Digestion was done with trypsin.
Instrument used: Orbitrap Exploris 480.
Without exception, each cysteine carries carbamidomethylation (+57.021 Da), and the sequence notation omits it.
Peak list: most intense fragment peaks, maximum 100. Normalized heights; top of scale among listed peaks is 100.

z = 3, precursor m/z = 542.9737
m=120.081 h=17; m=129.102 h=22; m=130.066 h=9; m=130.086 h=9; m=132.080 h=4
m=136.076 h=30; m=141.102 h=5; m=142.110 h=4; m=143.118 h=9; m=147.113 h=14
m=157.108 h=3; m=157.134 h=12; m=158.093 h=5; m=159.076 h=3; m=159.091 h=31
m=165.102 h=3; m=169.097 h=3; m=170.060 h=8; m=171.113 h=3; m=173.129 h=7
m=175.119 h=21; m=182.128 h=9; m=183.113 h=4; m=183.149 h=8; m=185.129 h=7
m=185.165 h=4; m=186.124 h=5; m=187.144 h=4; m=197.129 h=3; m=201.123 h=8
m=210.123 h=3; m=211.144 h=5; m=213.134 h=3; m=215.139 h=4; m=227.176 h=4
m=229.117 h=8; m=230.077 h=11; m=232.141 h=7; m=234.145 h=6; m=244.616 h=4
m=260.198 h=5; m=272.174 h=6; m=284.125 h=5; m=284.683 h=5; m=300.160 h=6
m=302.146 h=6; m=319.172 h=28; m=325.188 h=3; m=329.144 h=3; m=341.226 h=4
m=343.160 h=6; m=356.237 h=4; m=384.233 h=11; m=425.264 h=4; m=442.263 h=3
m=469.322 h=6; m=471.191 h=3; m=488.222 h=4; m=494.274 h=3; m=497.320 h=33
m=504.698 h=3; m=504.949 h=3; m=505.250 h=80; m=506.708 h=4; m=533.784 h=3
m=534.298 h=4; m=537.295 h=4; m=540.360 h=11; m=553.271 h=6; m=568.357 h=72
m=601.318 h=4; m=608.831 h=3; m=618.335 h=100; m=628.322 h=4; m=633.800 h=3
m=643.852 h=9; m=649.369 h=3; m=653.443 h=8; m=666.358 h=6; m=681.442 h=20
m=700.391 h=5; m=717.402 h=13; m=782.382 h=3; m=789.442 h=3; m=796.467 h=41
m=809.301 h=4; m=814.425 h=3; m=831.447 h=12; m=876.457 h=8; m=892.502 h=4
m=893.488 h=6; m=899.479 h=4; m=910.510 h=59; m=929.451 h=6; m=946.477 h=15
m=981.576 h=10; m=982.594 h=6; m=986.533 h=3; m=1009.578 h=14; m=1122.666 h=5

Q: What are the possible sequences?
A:
- RGGIIAIDNVLWSGR	very high

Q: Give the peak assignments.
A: internal-GI-CO at 143.118 | y1-H2O at 157.108 | internal-IA-CO at 157.134 | y1-NH3 at 158.093 | Imm-W at 159.091 | internal-GI at 171.113 | y1 at 175.119 | internal-IA at 185.129 | internal-ID-CO at 201.123 | internal-II at 227.176 | internal-ID at 229.117 | internal-DN at 230.077 | y2 at 232.141 | y4-NH3 2+ at 244.616 | b6 2+ at 284.683 | y3-NH3 at 302.146 | y3 at 319.172 | internal-DNV at 329.144 | b7 2+ at 341.226 | internal-IDN at 343.160 | b4 at 384.233 | a5 at 469.322 | y4-NH3 at 488.222 | b5 at 497.320 | y4 at 505.250 | parent-NH3 3+ at 537.295 | a6 at 540.360 | b6 at 568.357 | y5-NH3 at 601.318 | y5 at 618.335 | a7 at 653.443 | b7 at 681.442 | y6 at 717.402 | b8 at 796.467 | y7-NH3 at 814.425 | y7 at 831.447 | b9-H2O at 892.502 | b9-NH3 at 893.488 | b9 at 910.510 | y8-NH3 at 929.451 | y8 at 946.477 | b10 at 1009.578 | b11 at 1122.666

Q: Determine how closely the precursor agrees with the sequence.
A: Expected m/z 542.9740; deviation -0.6 ppm.